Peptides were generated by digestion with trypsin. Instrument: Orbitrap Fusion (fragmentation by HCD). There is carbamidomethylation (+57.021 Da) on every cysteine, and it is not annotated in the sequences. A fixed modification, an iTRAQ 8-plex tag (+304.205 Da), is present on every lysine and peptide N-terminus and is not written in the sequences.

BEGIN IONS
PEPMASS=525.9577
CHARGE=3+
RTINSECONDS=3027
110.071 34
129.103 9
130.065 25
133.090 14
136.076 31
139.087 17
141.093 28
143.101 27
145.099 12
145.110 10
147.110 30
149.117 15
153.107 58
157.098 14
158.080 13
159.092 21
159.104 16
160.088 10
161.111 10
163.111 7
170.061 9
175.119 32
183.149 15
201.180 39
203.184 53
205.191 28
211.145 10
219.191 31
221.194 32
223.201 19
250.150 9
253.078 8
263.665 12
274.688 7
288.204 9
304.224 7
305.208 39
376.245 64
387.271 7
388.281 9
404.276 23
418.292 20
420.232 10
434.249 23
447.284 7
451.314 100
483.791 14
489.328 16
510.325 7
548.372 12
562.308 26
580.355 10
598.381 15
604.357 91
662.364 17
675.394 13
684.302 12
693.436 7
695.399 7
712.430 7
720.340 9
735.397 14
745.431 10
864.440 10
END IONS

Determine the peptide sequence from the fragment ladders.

The neutral mass is 1574.851 Da for the 3+ precursor at m/z 525.9577.

y ions read from the C-terminal end; the starting point is water plus a proton (19.018):
y1 451.314: +432.296 = K(+304.21)
y2 598.381: +147.067 = F
y3 712.430: +114.049 = N
Step from the final y ion to the whole peptide (MH+): 863.43 = an open gap

Beginning at a proton (1.007), read the b ions from the N-terminus:
b1 376.245: +375.238 = A with the terminal +304.21
b2 489.328: +113.083 = L/I
b3 604.357: +115.029 = D
b4 735.397: +131.040 = M
b5 864.440: +129.043 = E
The gap from the last b ion to the whole peptide (MH+, less water) is 693.41, which corresponds to an open gap

The matched peptide is ALDMENFK, calculated mass 1574.859 Da. The mass differences alone cannot distinguish L from I.

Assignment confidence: secure, 99%
Fragment assignments: {"451.314": "y1", "598.381": "y2", "712.430": "y3", "376.245": "b1", "489.328": "b2", "604.357": "b3", "735.397": "b4", "864.440": "b5", "695.399": "y3-NH3", "305.208": "intact tag"}